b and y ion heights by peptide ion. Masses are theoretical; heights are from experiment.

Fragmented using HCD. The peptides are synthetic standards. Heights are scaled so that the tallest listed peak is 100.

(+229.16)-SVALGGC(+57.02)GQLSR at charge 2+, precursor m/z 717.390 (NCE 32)
m/z 175.119, intensità 74 (y1)
m/z 262.151, intensità 12 (y2)
m/z 317.202, intensità 92 (b1)
m/z 375.235, intensità 9 (y3)
m/z 416.271, intensità 66 (b2)
m/z 487.308, intensità 100 (b3)
m/z 503.294, intensità 4 (y4)
m/z 560.315, intensità 11 (y5)
m/z 600.392, intensità 62 (b4)
m/z 657.413, intensità 28 (b5)
m/z 714.435, intensità 36 (b6)
m/z 720.346, intensità 7 (y6)

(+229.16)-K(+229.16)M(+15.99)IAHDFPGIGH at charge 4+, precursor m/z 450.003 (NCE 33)
m/z 156.077, intensità 71 (y1)
m/z 213.098, intensità 54 (y2)
m/z 240.632, intensità 34 (y5(2+))
m/z 294.218, intensità 6 (b1(2+))
m/z 314.166, intensità 2 (y6(2+))
m/z 326.182, intensità 11 (y3)
m/z 352.553, intensità 21 (b5(3+))
m/z 367.735, intensità 12 (b2(2+))
m/z 383.204, intensità 26 (y4)
m/z 390.895, intensità 100 (b6(3+))
m/z 424.277, intensità 22 (b3(2+))
m/z 439.918, intensità 12 (b7(3+))
m/z 459.796, intensità 54 (b4(2+))
m/z 472.269, intensità 3 (b8(3+))
m/z 480.257, intensità 65 (y5)
m/z 491.276, intensità 5 (b9(3+))
m/z 528.325, intensità 11 (b5(2+))
m/z 585.839, intensità 43 (b6(2+))
m/z 659.373, intensità 9 (b7(2+))
m/z 736.410, intensità 3 (b9(2+))
m/z 742.352, intensità 2 (y7)

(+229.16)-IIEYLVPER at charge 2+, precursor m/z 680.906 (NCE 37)
m/z 175.119, intensità 98 (y1)
m/z 304.162, intensità 2 (y2)
m/z 343.254, intensità 71 (b1)
m/z 401.214, intensità 48 (y3)
m/z 456.338, intensità 30 (b2)
m/z 500.283, intensità 13 (y4)
m/z 585.381, intensità 65 (b3)
m/z 613.367, intensità 11 (y5)
m/z 748.444, intensità 84 (b4)
m/z 776.430, intensità 44 (y6)
m/z 861.528, intensità 100 (b5)
m/z 905.473, intensità 33 (y7)
m/z 960.597, intensità 52 (b6)
m/z 1018.557, intensità 80 (y8)
m/z 1186.692, intensità 16 (b8)

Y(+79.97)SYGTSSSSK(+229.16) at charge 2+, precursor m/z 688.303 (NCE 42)
m/z 331.069, intensità 33 (b2)
m/z 376.276, intensità 100 (y1)
m/z 463.308, intensità 60 (y2)
m/z 550.340, intensità 86 (y3)
m/z 637.372, intensità 87 (y4)
m/z 724.404, intensità 94 (y5)
m/z 825.452, intensità 14 (y6)
m/z 882.473, intensità 37 (y7)

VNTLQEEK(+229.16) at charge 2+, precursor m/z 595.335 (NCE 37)
m/z 214.119, intensità 54 (b2)
m/z 315.166, intensità 44 (b3)
m/z 376.276, intensità 56 (y1)
m/z 505.318, intensità 54 (y2)
m/z 634.361, intensità 90 (y3)
m/z 762.419, intensità 100 (y4)
m/z 875.504, intensità 19 (y5)
m/z 976.551, intensità 16 (y6)

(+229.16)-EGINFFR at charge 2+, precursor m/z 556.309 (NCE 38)
m/z 175.119, intensità 68 (y1)
m/z 322.187, intensità 9 (y2)
m/z 359.213, intensità 19 (b1)
m/z 416.234, intensità 25 (b2)
m/z 469.256, intensità 6 (y3)
m/z 529.318, intensità 35 (b3)
m/z 583.299, intensità 7 (y4)
m/z 643.361, intensità 100 (b4)
m/z 696.383, intensità 3 (y5)
m/z 753.404, intensità 40 (y6)
m/z 790.430, intensità 46 (b5)
m/z 937.498, intensità 18 (b6)

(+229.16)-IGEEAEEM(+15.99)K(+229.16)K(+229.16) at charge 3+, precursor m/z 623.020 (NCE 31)
m/z 343.254, intensità 53 (b1)
m/z 367.270, intensità 13 (y2(2+))
m/z 376.276, intensità 20 (y1)
m/z 400.276, intensità 6 (b2)
m/z 440.788, intensità 36 (y3(2+))
m/z 505.309, intensità 45 (y4(2+))
m/z 529.318, intensità 30 (b3)
m/z 569.831, intensità 10 (y5(2+))
m/z 605.349, intensità 35 (y6(2+))
m/z 658.361, intensità 34 (b4)
m/z 669.871, intensità 26 (y7(2+))
m/z 729.398, intensità 11 (b5)
m/z 734.392, intensità 9 (y8(2+))
m/z 746.392, intensità 17 (b9(2+))
m/z 762.903, intensità 100 (y9(2+))
m/z 858.441, intensità 38 (b6)
m/z 987.483, intensità 33 (b7)

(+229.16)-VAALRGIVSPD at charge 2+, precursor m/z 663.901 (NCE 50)
m/z 134.045, intensità 1 (y1)
m/z 231.098, intensità 100 (y2)
m/z 318.130, intensità 14 (y3)
m/z 329.239, intensità 46 (b1)
m/z 370.753, intensità 18 (b5(2+))
m/z 399.263, intensità 16 (b6(2+))
m/z 400.276, intensità 53 (b2)
m/z 455.805, intensità 2 (b7(2+))
m/z 471.313, intensità 79 (b3)
m/z 584.397, intensità 26 (b4)
m/z 597.382, intensità 3 (b10(2+))
m/z 740.498, intensità 3 (b5)
m/z 743.405, intensità 2 (y7)
m/z 797.519, intensità 1 (b6)
m/z 927.526, intensità 1 (y9)
m/z 998.563, intensità 3 (y10)

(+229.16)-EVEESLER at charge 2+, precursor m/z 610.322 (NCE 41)
m/z 175.119, intensità 100 (y1)
m/z 304.162, intensità 8 (y2)
m/z 359.213, intensità 41 (b1)
m/z 417.246, intensità 5 (y3)
m/z 458.281, intensità 23 (b2)
m/z 504.278, intensità 26 (y4)
m/z 587.324, intensità 33 (b3)
m/z 633.320, intensità 14 (y5)
m/z 716.366, intensità 33 (b4)
m/z 762.363, intensità 6 (y6)
m/z 803.398, intensità 34 (b5)
m/z 861.431, intensità 14 (y7)
m/z 916.482, intensità 6 (b6)
m/z 1045.525, intensità 9 (b7)